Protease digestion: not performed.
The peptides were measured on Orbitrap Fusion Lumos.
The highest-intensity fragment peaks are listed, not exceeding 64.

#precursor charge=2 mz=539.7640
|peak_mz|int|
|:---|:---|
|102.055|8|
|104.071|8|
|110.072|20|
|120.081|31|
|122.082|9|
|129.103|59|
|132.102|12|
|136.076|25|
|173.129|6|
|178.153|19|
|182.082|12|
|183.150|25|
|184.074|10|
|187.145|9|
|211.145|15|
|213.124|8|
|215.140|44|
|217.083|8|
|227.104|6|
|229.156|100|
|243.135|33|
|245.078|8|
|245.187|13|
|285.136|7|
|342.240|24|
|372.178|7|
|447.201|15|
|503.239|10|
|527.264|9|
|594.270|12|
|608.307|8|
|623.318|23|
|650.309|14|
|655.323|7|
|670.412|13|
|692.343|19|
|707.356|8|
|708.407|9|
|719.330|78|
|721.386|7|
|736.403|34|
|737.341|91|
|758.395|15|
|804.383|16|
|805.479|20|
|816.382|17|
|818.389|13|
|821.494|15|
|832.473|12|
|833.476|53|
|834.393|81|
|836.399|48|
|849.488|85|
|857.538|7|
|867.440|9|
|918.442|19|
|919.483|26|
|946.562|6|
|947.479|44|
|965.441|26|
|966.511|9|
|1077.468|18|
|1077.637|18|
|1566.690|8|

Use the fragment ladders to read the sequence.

For the precursor at m/z 539.7640 in charge state 2+, the neutral mass is 1077.513 Da.

Start at 19.018 (water plus a proton) and follow the y series from the C-terminus:
y1 182.082: +163.064 = Y
y3 447.201: +265.119 = a gap (could be H + Q, in either order)
y4 594.270: +147.069 = F
y5 707.356: +113.086 = L/I
y6 836.399: +129.043 = E
y7 965.441: +129.042 = E
Delta mass, final y ion to intact peptide (MH+): 113.08 = L/I

b fragments, read from the N-terminus, starting with one proton (1.007):
b2 243.135: +242.128 = a gap (could be E + L/I, or K + N, in either order)
b3 372.178: +129.043 = E

These steps get as far as LEELF(265.119 Da)Y, leaving the gaps open. L stands for leucine or isoleucine, which have the same mass.

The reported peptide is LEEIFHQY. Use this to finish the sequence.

HQ accounts for the 265.119 gap (calc. 265.117).
Peptide mass: 1077.513 Da (calculated).

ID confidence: 99%
Ions assigned:
mz,ion
836.399,y6
215.140,a2
243.135,b2
120.081,immonium F
965.441,y7
136.076,immonium Y
110.072,immonium H
447.201,y3
818.389,y6-H2O
594.270,y4
182.082,y1
527.264,internal EIFH
102.055,immonium E
707.356,y5
372.178,b3
Likely interfering peptide: KLDEHIIPL [z=2] - y1 132.102, y2 229.156, y3 342.240, b5 623.318, b6 736.403, b7 849.488